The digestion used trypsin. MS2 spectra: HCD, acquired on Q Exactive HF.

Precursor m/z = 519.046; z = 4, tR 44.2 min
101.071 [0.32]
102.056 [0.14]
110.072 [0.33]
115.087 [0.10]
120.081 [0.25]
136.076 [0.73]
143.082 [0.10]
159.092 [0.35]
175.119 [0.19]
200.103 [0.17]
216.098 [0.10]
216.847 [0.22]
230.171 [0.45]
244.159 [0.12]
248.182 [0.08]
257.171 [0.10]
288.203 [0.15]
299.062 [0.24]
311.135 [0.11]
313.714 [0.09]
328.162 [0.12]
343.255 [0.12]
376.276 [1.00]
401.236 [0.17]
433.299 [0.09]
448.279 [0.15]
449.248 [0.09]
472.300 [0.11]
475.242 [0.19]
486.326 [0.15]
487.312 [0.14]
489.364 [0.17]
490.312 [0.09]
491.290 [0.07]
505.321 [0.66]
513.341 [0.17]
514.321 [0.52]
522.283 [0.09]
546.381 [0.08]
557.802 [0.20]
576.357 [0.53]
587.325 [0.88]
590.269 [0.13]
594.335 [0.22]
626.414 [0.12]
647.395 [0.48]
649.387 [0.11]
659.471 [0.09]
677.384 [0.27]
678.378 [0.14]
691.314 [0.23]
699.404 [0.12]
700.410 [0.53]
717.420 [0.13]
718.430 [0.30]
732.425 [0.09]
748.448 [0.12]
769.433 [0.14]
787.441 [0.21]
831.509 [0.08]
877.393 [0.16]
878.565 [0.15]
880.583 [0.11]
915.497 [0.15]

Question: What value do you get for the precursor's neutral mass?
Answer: Neutral mass: 2072.155 Da; formula: (m/z − 1.00728) × 4.

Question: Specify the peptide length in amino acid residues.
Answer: Residue count: 15.

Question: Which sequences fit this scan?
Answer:
  (tmt)-IEDLSQQAQLAAAEK(tmt) [firm]

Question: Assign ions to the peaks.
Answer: y1 376.28, b3 587.33, y2 505.32, y3 576.36, b4 700.41, y4 647.40, whole tag 230.17, imm. Q 101.07, y5 718.43, b5 787.44, b6 915.50, b5-H2O 769.43, y11-H2O²⁺ 678.38, y2-H2O 487.31, imm. E 102.06, int. QQA 328.16, b1 343.26, y2-H2O²⁺ 244.16, b2 472.30, y6 831.51

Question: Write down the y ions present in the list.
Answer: y1, y2, y3, y4, y5 and y6.

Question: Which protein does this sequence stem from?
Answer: Nascent polypeptide associated complex subunit alpha (Naca, M0R9L0), residues 2076 to 2090; number of other genes with the same peptide: 1.